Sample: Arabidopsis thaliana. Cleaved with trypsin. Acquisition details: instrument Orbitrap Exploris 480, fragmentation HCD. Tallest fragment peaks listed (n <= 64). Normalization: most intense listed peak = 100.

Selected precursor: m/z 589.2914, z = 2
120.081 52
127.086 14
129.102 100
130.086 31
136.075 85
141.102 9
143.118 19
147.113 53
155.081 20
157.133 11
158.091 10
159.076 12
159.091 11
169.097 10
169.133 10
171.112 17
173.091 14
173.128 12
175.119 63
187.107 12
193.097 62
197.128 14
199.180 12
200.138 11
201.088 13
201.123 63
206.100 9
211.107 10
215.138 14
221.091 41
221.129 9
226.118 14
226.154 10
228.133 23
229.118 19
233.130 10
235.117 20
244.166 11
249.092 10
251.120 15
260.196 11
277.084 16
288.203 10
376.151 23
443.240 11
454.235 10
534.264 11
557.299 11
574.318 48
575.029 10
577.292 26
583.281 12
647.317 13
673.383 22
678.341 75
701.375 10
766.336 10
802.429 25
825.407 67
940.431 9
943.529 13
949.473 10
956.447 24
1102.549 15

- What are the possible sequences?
    DLM[+15.9949]EVGGEALK | firm

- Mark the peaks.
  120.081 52 unassigned
127.086 14 unassigned
129.102 100 y1-H2O
130.086 31 y1-NH3
136.075 85 unassigned
141.102 9 unassigned
143.118 19 unassigned
147.113 53 y1
155.081 20 unassigned
157.133 11 unassigned
158.091 10 unassigned
159.076 12 unassigned
159.091 11 unassigned
169.097 10 unassigned
169.133 10 unassigned
171.112 17 unassigned
173.091 14 unassigned
173.128 12 unassigned
175.119 63 unassigned
187.107 12 unassigned
193.097 62 unassigned
197.128 14 unassigned
199.180 12 unassigned
200.138 11 unassigned
201.088 13 unassigned
201.123 63 a2
206.100 9 unassigned
211.107 10 b2-H2O
215.138 14 unassigned
221.091 41 unassigned
221.129 9 unassigned
226.118 14 unassigned
226.154 10 unassigned
228.133 23 unassigned
229.118 19 b2
233.130 10 unassigned
235.117 20 unassigned
244.166 11 unassigned
249.092 10 unassigned
251.120 15 unassigned
260.196 11 y2
277.084 16 unassigned
288.203 10 unassigned
376.151 23 b3
443.240 11 unassigned
454.235 10 unassigned
534.264 11 unassigned
557.299 11 unassigned
574.318 48 y6
575.029 10 unassigned
577.292 26 unassigned
583.281 12 unassigned
647.317 13 unassigned
673.383 22 y7
678.341 75 unassigned
701.375 10 unassigned
766.336 10 unassigned
802.429 25 y8
825.407 67 unassigned
940.431 9 unassigned
943.529 13 unassigned
949.473 10 y9
956.447 24 unassigned
1102.549 15 unassigned

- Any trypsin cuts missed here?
  None.

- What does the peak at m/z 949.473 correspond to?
  At m/z 949.473 the ion is y9, which denotes the last 9 residues (MEVGGEALK), charge 1+.